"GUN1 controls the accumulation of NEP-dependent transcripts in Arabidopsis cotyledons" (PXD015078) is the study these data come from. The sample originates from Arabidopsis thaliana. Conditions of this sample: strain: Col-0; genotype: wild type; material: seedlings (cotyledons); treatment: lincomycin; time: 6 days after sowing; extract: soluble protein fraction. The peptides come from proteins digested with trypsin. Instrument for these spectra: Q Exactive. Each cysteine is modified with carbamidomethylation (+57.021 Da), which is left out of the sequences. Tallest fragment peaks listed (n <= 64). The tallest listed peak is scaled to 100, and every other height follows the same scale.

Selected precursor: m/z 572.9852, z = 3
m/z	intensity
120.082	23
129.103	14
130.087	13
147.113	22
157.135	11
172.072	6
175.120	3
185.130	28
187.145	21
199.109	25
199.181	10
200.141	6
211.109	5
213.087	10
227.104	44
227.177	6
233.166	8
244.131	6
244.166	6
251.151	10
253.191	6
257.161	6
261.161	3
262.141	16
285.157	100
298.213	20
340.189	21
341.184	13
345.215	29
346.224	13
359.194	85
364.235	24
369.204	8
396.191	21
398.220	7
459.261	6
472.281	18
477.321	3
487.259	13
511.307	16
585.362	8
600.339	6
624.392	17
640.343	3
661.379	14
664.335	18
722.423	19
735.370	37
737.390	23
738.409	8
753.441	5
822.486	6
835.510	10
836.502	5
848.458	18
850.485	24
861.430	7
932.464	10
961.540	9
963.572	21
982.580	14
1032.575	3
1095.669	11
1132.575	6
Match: LD(-18.01)GQPELFIHIIPDK
Confidence: 85%
PTMs: dehydration on D2; Chemical formula: C81H125N19O22; Mass error: +5.3 ppm; Share of listed intensity explained: 44%; Cleavages seen: 11 of 14; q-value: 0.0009; Precursor neutral mass: 1715.934 Da
Fragment matches: 120.082 is immonium F, 129.103 is y1-H2O, 130.087 is y1-NH3, 147.113 is y1, 211.109 is b2, 244.131 is y2-H2O, 262.141 is y2, 340.189 is int(PEL), 341.184 is y3-H2O, 359.194 is y3, 364.235 is int(IHI), 396.191 is b4, 398.220 is int(FIH), 472.281 is y4, 477.321 is int(IHII), 487.259 is int(PELF), 511.307 is int(LFIH), 585.362 is y5, 600.339 is int(PELFI), 661.379 is y11^2, 722.423 is y6, 735.370 is b7, 835.510 is y7, 982.580 is y8, 1095.669 is y9, 1132.575 is b10